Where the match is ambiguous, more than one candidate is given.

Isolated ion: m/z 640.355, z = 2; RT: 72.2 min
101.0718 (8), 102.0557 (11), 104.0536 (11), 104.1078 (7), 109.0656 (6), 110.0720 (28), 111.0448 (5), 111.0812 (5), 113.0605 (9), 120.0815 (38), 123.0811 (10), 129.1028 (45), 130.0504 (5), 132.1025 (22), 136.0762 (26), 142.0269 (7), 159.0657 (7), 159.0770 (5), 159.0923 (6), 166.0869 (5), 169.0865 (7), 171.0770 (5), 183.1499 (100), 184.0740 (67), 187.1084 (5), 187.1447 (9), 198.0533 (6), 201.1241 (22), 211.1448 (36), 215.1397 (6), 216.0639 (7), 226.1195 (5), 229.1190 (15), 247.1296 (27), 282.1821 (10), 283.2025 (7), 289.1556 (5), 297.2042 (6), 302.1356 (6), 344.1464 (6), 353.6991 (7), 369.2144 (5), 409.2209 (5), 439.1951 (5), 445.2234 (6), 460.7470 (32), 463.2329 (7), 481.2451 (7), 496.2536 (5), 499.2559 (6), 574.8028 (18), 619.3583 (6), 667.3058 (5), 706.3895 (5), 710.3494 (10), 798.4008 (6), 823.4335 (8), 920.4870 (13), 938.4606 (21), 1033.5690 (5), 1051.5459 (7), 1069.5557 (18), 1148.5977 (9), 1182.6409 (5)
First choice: PIASIHSVDLDL, 99%
Chemical formula: C57H94N14O19
Theoretical neutral mass: 1278.6820 Da
Intensity explained: 51%
Taxon: Mus musculus
Ions assigned: a2 (183.1499), b2 (211.1448), b9++ (460.7470), imm(H) (110.0720), y2 (247.1296), y1 (132.1025), int SI (201.1241), b11++ (574.8028), y10 (1069.5557), y2-H2O (229.1190), b9 (920.4870), b3 (282.1821), b11 (1148.5977), y10-H2O (1051.5459), b7++ (353.6991), b6 (619.3583), int DLD (344.1464), y7 (798.4008), int SVD (302.1356), b4 (369.2144), int HSVD (439.1951), int ASIH (409.2209), int AS (159.0770), int SV (187.1084), b7 (706.3895), y11 (1182.6409), b10 (1033.5690)

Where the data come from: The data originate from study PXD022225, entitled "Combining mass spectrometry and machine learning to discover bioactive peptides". Sample from Mus musculus. Conditions of this sample: material: brain; strain: C57BL/KS; genotype: Lepr db/+; health: lean control; time: age 15 weeks. The peptides went into the measurement without being digested by a protease. The experiment used HCD for fragmentation.